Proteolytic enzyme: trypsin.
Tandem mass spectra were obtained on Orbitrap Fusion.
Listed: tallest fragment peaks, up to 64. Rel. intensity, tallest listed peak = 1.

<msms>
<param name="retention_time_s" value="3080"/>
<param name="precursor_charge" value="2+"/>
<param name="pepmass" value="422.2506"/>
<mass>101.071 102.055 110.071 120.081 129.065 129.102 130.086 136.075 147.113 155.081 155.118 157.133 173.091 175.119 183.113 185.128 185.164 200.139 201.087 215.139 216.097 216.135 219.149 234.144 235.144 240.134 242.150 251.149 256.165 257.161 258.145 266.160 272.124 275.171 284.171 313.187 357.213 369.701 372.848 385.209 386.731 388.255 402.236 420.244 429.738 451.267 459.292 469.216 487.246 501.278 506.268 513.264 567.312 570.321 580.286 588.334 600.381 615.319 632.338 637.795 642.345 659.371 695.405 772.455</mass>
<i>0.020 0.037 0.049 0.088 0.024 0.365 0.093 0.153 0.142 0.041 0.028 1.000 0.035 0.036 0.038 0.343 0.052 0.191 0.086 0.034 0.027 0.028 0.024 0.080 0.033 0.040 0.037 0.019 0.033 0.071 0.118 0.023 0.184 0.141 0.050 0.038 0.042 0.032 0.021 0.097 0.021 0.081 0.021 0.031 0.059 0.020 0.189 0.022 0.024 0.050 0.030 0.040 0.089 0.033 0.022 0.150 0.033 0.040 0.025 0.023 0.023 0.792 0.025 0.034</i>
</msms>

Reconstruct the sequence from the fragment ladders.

The 2+ precursor ion, m/z 422.2506, has neutral mass 842.487 Da.

y ladder, read from the C-terminal end, beginning with water plus a proton (19.018):
y1 147.113: +128.095 = K
y2 275.171: +128.058 = Q
y3 388.255: +113.084 = L/I
y4 459.292: +71.037 = A
y5 588.334: +129.042 = E
y6 659.371: +71.037 = A
y7 772.455: +113.084 = L/I
From the final y ion to the full peptide (MH+): 71.04 = A

Reading from the N-terminal end, the b series starts at a proton (1.007):
b2 185.128: +184.121 = a gap, perhaps A + L/I
b3 256.165: +71.037 = A
b4 385.209: +129.044 = E

The peptide matched here is ALAEALQK; its mass is calculated as 842.486 Da. The steps do not tell L from I, so the letters chosen there are not shown by the ladders.

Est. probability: 99%
Peak assignments: immonium Q = 101.071, immonium E = 102.055, y1-H2O = 129.102, y1-NH3 = 130.086, y1 = 147.113, a2 = 157.133, internal AE-CO = 173.091, b2 = 185.128, internal AE = 201.087, internal LQ = 242.150, b3 = 256.165, y2-H2O = 257.161, y2-NH3 = 258.145, internal AEA = 272.124, y2 = 275.171, internal ALQ = 313.187, a4 = 357.213, b4 = 385.209, y7^2 = 386.731, y3 = 388.255, y4 = 459.292, y5-H2O = 570.321, y5 = 588.334, y6-NH3 = 642.345, y6 = 659.371, y7 = 772.455